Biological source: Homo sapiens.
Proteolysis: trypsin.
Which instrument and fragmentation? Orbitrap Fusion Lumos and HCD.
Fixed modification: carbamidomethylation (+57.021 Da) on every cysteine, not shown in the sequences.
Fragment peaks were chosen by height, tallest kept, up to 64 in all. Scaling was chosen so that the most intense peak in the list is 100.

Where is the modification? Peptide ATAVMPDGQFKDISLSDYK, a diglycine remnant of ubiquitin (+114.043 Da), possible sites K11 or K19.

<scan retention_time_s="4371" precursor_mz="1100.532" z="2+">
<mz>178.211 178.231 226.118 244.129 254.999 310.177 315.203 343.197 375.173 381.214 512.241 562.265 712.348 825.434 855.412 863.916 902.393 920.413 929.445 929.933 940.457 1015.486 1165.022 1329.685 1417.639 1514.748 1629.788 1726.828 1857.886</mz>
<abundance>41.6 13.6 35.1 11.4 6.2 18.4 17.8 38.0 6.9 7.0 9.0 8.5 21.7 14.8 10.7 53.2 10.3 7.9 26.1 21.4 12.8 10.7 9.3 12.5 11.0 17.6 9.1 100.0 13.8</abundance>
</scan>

The position is K11, as in ATAVMPDGQFK(gg)DISLSDYK. The ions y2 at 310.177, y6 at 712.348 and y7 at 825.434 fit K11 and not K19.

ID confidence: very high
Annotation: b3-H2O (226.118); b3 (244.129); y2 (310.177); a4 (315.203); b4 (343.197); y4 (512.241); y6 (712.348); y7 (825.434); y14-NH3²⁺ (855.412); y14²⁺ (863.916); y15²⁺ (929.445); y8 (940.457); y10 (1329.685); y12 (1514.748); y13 (1629.788); y14 (1726.828); y15 (1857.886)